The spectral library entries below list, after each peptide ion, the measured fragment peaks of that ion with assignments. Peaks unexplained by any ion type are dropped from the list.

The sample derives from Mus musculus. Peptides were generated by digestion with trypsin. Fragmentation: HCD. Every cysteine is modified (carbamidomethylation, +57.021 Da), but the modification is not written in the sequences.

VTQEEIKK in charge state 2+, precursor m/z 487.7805
129.10|91% [y1-H2O]
130.09|26% [y1-NH3]
147.11|29% [y1]
173.13|42% [a2]
201.12|25% [b2]
230.11|33% [internal-TQ]
275.20|37% [y2]
379.21|20% [y6-NH3^2]
387.15|24% [internal-QEE]
388.30|25% [y3]
438.25|28% [y7^2]
646.38|39% [y5]
757.41|44% [y6-NH3]
774.44|54% [y6]
875.48|100% [y7]
Confidence: very strong, 99%